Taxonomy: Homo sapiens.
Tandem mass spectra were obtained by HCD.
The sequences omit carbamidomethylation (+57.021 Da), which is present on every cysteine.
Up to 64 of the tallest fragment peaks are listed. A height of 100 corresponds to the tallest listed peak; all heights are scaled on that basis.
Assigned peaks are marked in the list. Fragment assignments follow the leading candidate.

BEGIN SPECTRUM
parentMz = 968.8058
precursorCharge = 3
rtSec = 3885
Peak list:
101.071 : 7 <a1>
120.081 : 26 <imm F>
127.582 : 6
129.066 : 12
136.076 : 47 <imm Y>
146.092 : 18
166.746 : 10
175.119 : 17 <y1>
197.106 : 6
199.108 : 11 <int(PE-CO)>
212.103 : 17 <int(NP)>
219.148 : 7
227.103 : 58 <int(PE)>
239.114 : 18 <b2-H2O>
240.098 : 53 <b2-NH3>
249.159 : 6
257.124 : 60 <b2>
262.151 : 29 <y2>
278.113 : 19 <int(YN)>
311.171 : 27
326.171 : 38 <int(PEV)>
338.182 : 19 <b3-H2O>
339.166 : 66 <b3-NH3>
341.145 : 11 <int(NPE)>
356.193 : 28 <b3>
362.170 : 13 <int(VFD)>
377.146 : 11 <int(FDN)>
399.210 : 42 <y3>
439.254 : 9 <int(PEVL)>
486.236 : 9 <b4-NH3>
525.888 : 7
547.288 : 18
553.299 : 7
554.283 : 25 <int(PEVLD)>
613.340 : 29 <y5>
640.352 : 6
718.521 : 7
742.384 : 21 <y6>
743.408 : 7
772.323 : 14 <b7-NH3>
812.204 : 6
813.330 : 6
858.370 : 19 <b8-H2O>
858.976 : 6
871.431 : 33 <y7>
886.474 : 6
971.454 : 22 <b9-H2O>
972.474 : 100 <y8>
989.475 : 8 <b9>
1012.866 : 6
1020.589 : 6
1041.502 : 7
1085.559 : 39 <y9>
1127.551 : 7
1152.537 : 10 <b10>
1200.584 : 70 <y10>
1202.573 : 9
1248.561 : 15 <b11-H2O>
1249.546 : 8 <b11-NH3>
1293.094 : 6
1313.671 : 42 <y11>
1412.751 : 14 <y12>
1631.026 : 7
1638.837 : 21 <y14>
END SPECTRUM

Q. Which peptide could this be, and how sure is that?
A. QQVFDNGSIYNPEVLDITEETLHSR - confident, 99%

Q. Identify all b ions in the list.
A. b2, b3, b9 and b10.

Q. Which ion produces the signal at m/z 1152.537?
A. That peak, m/z 1152.537, is b10: the first 10 residues (QQVFDNGSIY), charge 1+.